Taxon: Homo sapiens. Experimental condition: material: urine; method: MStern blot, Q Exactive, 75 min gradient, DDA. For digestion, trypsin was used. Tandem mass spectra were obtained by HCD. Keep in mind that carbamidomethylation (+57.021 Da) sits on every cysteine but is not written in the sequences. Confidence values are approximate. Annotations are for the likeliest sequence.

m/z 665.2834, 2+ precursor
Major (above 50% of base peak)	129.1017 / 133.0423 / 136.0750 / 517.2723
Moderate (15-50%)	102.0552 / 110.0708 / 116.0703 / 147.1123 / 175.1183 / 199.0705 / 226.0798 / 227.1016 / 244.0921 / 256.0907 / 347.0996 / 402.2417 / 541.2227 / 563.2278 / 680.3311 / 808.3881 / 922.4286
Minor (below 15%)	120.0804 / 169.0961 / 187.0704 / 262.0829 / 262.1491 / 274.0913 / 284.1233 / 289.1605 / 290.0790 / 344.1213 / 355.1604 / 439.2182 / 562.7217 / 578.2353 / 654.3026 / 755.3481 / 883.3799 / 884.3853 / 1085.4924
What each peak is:
  175.1183 y1 +R
  289.1605 y2 +N
  402.2417 y3 +L
  517.2723 y4 +D
  680.3311 y5 +Y
  808.3881 y6 +Q
  922.4286 y7 +N
  1085.4924 y8 +Y
  244.0921 b2 +EN
  226.0798 b2-18
  102.0552 a1
  136.0750 immonium Y
Candidate: ENYNQYDLNR via the M+1 peak - probable, 85%; else EN[+0.9840]YNQYDLNR - outside chance, 5%
Molecular formula: C56H81N17O21; Calculated mass: 1327.5793 Da; Bonds covered: 8 of 9; Taxon: Homo sapiens; Neutral mass: 1328.552 Da (M+1 peak); Order not shown by the fragments: E1-N2